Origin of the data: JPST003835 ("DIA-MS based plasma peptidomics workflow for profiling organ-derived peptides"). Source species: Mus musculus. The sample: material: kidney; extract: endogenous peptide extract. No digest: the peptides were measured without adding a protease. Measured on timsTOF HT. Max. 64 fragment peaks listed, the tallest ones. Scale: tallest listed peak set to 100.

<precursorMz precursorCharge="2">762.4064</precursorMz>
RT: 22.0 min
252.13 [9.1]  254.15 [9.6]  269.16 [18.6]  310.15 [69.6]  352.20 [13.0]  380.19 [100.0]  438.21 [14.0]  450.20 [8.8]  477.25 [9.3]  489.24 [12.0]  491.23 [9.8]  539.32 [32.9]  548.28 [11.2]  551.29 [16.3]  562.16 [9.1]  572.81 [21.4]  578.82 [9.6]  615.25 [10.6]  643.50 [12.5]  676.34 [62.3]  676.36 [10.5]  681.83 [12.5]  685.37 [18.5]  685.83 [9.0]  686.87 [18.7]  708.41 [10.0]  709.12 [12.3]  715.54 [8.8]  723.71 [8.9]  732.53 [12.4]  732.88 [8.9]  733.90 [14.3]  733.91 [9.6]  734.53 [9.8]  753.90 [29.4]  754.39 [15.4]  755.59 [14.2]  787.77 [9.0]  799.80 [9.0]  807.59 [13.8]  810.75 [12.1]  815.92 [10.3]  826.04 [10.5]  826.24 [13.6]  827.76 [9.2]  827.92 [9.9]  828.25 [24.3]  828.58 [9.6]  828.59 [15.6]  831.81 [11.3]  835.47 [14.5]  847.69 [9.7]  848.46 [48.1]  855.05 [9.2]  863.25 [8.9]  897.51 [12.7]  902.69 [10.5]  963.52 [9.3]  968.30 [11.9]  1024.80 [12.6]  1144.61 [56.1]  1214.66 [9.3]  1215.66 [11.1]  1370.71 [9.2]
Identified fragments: b3 at 252.13, y3 at 310.15, a4 at 352.20, b4 at 380.19, y4 at 438.21, b5 at 477.25, int PSILQ at 539.32, b6 at 548.28, y5 at 551.29, y11++ at 572.81, b7 at 676.34, y13-H2O++ at 676.36, y13++ at 685.37, y14++ at 733.90, precursor-NH3++ at 753.90, y8 at 848.46, y11 at 1144.61, b12 at 1214.66, b12 isotope at 1215.66
Candidate: GPPQPAQPSILQPGH
Confidence in the match: 99%
Next best: n/a
Formula: C68H106N20O20
Monoisotopic mass: 1522.7892 Da
Mass error: +5.9 ppm
Share of listed intensity explained: 52%
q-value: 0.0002
Order not shown by the fragments: P8-I10, P13-H15